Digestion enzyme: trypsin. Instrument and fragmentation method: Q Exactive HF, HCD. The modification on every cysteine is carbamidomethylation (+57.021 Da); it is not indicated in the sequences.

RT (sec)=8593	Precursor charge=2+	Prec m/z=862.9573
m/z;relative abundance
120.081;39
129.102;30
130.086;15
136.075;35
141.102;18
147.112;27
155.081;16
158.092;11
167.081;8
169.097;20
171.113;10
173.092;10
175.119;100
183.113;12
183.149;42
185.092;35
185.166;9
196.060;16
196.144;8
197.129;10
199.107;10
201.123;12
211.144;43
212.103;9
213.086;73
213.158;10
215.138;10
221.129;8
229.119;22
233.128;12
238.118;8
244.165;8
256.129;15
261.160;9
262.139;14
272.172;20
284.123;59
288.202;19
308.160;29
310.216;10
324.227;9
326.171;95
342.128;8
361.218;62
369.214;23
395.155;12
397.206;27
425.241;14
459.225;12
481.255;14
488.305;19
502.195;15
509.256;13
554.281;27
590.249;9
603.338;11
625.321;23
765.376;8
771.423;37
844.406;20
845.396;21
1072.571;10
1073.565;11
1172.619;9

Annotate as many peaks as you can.
147.112 -> y1+, 262.139 -> y2+, 488.305 -> y4+, 603.338 -> y5+, 771.423 -> y7+, 213.086 -> b2+, 326.171 -> b3+, 425.241 -> b4+, 554.281 -> b5+, 129.102 -> y1-H2O+, 130.086 -> y1-NH3+, 308.160 -> b3-H2O+, 185.092 -> a2+, 284.123 -> PAD internal, 397.206 -> PADL internal, 625.321 -> PADLLD internal

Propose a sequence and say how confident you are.
DPLVEVATEPADLLDK
ID confidence: 0.99

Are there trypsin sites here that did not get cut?
It has none.

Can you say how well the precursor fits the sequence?
The error is +7.0 ppm relative to the theoretical m/z of 862.9513.